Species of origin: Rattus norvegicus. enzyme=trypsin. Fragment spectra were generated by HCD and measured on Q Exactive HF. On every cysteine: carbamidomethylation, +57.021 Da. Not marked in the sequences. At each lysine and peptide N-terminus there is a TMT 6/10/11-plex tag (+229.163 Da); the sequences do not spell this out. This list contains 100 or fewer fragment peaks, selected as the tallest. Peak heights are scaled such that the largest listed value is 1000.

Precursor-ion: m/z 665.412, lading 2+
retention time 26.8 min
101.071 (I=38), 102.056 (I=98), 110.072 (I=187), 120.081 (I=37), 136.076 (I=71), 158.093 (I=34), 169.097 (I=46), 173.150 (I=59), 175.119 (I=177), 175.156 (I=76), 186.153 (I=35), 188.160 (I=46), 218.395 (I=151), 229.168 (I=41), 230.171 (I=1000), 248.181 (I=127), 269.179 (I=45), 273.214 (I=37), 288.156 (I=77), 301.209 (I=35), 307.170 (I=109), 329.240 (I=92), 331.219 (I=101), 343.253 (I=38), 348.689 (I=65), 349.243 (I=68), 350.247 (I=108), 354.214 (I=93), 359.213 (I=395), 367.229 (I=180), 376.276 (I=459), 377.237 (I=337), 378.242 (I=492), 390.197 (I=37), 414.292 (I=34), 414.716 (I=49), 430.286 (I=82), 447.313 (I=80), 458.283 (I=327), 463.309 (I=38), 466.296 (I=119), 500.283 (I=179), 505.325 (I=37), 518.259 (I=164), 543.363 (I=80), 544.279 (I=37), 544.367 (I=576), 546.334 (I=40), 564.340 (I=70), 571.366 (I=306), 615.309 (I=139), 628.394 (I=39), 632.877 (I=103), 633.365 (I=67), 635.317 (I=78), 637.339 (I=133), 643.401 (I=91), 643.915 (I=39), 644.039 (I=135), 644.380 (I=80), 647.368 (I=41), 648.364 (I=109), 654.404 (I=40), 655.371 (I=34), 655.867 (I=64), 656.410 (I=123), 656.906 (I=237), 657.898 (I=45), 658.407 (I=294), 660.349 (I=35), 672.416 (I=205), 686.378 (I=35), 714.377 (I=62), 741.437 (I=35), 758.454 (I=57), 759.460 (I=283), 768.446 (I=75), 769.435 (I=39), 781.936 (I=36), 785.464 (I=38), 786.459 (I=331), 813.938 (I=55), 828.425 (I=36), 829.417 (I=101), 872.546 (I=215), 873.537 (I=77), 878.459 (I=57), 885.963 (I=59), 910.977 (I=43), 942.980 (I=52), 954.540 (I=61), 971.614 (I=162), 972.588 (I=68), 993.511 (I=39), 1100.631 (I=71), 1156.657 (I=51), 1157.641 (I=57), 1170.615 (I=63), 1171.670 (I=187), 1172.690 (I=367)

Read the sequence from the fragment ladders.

The neutral mass calculated from the precursor m/z 665.412 and charge 2+ is 1328.809 Da.

With water plus a proton (19.018) as the starting point, the y ladder from the C-terminus reads:
y1 376.276: +357.258 = K(+229.16)
y2 447.313: +71.037 = A
y3 544.367: +97.054 = P
y4 658.407: +114.040 = N
y5 759.460: +101.053 = T
y6 872.546: +113.086 = L/I
y7 971.614: +99.068 = V
MH+ - last y ion: 358.20 = E with the terminal +229.16

b series, reading in from the N-terminus, initial value a proton (1.007):
b1 359.213: +358.206 = E with the terminal +229.16
b2 458.283: +99.070 = V
b3 571.366: +113.083 = L/I
b4 672.416: +101.050 = T
b5 786.459: +114.043 = N
b7 954.540: +168.081 = a gap that could be A + P
Final b -> MH+ less water: 357.27 = K(+229.16)

The matched sequence, EVLTNPAK, has a theoretical mass of 1328.807 Da. The ladders do not distinguish L from I.

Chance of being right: 0.99
Peak assignments: 102.056 is E immonium; 230.171 is whole tag; 331.219 is a1; 359.213 is b1; 376.276 is y1; 430.286 is a2; 447.313 is y2; 458.283 is b2; 544.367 is y3; 571.366 is b3; 654.404 is b4-H2O; 656.410 is precursor-H2O^2; 656.906 is precursor-NH3^2; 658.407 is y4; 672.416 is b4; 759.460 is y5; 768.446 is b5-H2O; 769.435 is b5-NH3; 786.459 is b5; 872.546 is y6; 954.540 is b7; 971.614 is y7